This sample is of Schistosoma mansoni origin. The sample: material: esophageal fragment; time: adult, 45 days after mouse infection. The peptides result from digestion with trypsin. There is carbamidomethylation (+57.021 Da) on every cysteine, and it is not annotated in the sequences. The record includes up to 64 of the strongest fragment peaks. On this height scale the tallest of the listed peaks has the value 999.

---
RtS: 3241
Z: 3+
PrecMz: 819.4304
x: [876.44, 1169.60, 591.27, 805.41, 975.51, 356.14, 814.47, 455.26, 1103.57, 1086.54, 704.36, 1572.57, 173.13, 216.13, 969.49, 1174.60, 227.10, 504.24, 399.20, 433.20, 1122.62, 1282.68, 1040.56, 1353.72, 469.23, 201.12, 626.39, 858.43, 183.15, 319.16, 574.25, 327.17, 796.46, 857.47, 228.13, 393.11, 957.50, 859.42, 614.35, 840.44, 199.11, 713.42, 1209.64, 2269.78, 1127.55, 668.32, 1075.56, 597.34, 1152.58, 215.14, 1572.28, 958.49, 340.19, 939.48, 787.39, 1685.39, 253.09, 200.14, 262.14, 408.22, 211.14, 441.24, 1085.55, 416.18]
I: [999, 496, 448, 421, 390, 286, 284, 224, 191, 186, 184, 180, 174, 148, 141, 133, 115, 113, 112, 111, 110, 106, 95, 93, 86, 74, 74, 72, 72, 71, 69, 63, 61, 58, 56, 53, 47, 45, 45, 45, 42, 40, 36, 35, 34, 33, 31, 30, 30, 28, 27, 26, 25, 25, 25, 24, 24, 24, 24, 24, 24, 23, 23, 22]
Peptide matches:
1) SLSKPISTPEEIAQVATISANGDK 90%
Mods: none
Elemental formula: C105H178N28O39
Precursor mass error: -4.6 ppm
Explained intensity: 81%
Backbone bonds with an ion: 17 of 23
Observed mass: 2455.269 Da
Residues the ladder does not order: S1-L2, S3-I6, P9-E10, D23-K24
Annotated peaks: {"173.13": "a(2)", "183.15": "PI-28 internal", "199.11": "TP internal", "200.14": "QV-28 internal", "201.12": "b(2)", "211.14": "PI internal", "215.14": "TI internal", "216.13": "SK internal", "227.10": "PE internal", "228.13": "QV internal", "262.14": "y(2)", "319.16": "y(3)", "356.14": "PEE internal", "416.18": "y(4)-17", "433.20": "y(4)", "469.23": "PEEI internal", "504.24": "y(5)", "574.25": "y(6)-17", "591.27": "y(6)", "626.39": "b(6)", "668.32": "PEEIAQ internal", "704.36": "y(7)", "713.42": "b(7)", "787.39": "y(8)-18", "796.46": "b(8)-18", "805.41": "y(8)", "814.47": "b(8)", "858.43": "y(9)-18", "876.44": "y(9)", "957.50": "y(10)-18", "958.49": "y(10)-17", "975.51": "y(10)", "1040.56": "b(10)", "1085.55": "y(11)-18", "1086.54": "y(11)-17", "1103.57": "y(11)", "1152.58": "b(11)-17", "1169.60": "b(11)", "1174.60": "y(12)", "1282.68": "b(12)", "1353.72": "b(13)"}